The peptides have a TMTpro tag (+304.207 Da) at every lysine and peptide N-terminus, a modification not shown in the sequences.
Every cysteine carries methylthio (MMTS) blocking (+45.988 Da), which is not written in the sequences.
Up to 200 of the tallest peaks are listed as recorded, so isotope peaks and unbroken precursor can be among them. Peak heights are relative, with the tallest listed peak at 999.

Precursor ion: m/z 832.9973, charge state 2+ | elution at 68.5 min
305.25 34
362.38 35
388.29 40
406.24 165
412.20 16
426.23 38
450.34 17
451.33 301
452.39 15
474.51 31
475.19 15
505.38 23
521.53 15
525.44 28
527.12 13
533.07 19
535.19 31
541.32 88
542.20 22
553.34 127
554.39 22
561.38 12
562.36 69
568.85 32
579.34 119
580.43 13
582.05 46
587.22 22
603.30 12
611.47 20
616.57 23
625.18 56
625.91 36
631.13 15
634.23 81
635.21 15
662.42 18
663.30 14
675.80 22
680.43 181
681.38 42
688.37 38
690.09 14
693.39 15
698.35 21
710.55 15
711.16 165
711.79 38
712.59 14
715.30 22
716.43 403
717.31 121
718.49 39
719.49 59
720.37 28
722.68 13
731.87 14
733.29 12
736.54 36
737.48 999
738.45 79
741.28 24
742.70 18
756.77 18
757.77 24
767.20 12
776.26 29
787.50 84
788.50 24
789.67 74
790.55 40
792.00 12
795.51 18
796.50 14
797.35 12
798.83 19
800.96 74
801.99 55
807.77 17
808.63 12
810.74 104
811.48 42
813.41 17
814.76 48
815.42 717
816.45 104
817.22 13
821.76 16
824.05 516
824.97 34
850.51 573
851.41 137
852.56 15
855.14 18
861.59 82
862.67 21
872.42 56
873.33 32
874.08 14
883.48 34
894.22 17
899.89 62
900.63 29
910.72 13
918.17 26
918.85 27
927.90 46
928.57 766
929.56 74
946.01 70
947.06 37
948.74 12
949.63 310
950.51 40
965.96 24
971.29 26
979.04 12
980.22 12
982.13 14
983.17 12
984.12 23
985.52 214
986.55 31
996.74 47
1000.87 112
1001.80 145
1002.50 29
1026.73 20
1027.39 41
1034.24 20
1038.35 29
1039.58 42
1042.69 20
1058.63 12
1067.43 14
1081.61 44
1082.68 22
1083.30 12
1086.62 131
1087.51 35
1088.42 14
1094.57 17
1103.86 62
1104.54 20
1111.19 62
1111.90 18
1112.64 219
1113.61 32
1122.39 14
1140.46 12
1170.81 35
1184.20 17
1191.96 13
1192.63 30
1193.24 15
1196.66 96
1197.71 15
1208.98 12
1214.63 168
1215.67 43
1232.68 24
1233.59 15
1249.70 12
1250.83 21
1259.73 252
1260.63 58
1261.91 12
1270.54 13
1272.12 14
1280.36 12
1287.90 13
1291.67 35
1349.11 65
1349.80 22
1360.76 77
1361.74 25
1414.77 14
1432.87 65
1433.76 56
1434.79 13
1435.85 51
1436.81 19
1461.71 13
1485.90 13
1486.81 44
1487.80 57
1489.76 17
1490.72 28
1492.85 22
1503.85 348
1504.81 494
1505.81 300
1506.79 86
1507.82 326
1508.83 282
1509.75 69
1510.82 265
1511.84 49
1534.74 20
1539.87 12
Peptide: TFYVIGTQK, 0.99
Mods: only the fixed ones | Error: +0.4 ppm | Share of listed intensity explained: 52% | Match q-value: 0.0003 | Taxon: Homo sapiens
Ions assigned: 451.33 (y1); 579.34 (y2); 680.43 (y3); 737.48 (y4); 850.51 (y5); 949.63 (y6); 1112.64 (y7); 1259.73 (y8); 406.24 (b1); 553.34 (b2); 716.43 (b3); 815.42 (b4); 928.57 (b5); 985.52 (b6); 1086.62 (b7); 1214.63 (b8); 562.36 (y2-NH3); 719.49 (y4-H2O); 698.35 (b3-H2O); 1196.66 (b8-H2O); 525.44 (a2); 688.37 (a3); 787.50 (a4); 824.05 (precursor-H2O(2+)); 452.39 (y1 iso1); 554.39 (b2 iso1); 580.43 (y2 iso1); 681.38 (y3 iso1); 717.31 (b3 iso1); 738.45 (y4 iso1); 816.45 (b4 iso1); 851.41 (y5 iso1); 929.56 (b5 iso1); 950.51 (y6 iso1); 986.55 (b6 iso1); 1087.51 (b7 iso1); 1113.61 (y7 iso1); 1215.67 (b8 iso1); 1260.63 (y8 iso1)

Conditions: The sample analysed here came from Homo sapiens. Experimental condition: strain: neuroblastoma cell line expressing inducible ALK-BirA*; material: cells; extract: streptavidin pull-down of biotinylated proteins. Cleaved with trypsin. Acquired on Orbitrap Fusion Lumos with CID. Low-resolution MS/MS; allow 0.5 m/z on fragment masses.